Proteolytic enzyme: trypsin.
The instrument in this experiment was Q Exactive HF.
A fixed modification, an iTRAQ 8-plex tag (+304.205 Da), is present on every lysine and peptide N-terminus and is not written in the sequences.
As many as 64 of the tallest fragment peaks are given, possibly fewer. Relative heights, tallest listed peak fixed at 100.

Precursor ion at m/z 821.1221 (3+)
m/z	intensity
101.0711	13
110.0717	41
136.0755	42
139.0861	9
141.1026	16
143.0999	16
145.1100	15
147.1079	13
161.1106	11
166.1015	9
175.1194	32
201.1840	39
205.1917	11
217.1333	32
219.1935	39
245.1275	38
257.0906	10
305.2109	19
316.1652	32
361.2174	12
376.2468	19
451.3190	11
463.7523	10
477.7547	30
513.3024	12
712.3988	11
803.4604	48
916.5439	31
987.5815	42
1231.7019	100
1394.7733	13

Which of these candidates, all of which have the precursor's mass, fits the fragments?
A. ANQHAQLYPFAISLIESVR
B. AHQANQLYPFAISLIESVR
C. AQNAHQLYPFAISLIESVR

Chosen: B (AHQANQLYPFAISLIESVR). b and y ions matched in the spectrum: 9 for A, 11 for B and 9 for C.

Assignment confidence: 99%
Peak labels:
175.1194	y1
361.2174	y3
803.4604	y7
916.5439	y8
987.5815	y9
1231.7019	y11
1394.7733	y12
376.2468	b1
513.3024	b2
712.3988	b4
477.7547	b6++
217.1333	int. PF-CO
245.1275	int. PF
316.1652	int. PFA
101.0711	immonium Q
110.0717	immonium H
136.0755	immonium Y
305.2109	tag ion